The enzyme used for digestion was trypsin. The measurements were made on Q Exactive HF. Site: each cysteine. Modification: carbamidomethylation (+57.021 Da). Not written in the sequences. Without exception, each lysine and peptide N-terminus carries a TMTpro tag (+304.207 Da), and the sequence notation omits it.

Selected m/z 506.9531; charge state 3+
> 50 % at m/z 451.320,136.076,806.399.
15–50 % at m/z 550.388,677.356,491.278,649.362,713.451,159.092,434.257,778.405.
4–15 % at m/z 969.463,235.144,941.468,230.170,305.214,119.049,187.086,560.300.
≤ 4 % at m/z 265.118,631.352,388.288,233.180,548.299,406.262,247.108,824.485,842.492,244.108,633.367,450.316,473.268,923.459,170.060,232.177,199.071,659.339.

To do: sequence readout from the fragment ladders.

Precursor record: m/z 506.9531 | charge 3+ | neutral mass 1517.837 Da.

From a start of water plus a proton (19.018), the y ions read from the C-terminal end:
y1 451.320: +432.302 = K(+304.21)
y2 550.388: +99.068 = V
y3 713.451: +163.063 = Y
y4 842.492: +129.041 = E
From the end of the y ladder to the whole peptide (MH+): 676.35 = perhaps W + W, after taking off the terminal +304.21

b ions read from the N-terminal end; the starting point is a proton (1.007):
b1 434.257: +433.250 = E with the terminal +304.21
b2 491.278: +57.021 = G
b3 677.356: +186.078 = W
b4 806.399: +129.043 = E
b5 969.463: +163.064 = Y
From the last b ion to the whole peptide (MH+, less water): 531.37 = a gap that could be K(+304.21) + V

The peptide matched here is EGWEYVK; its mass is calculated as 1517.838 Da.

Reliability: very strong
Labelled peaks: 136.076 = imm. Y, 159.092 = imm. W, 244.108 = int GW, 305.214 = tag ion, 406.262 = a1, 434.257 = b1, 451.320 = y1, 473.268 = b2-H2O, 491.278 = b2, 550.388 = y2, 649.362 = a3, 677.356 = b3, 713.451 = y3, 778.405 = a4, 806.399 = b4, 824.485 = y4-H2O, 842.492 = y4, 941.468 = a5, 969.463 = b5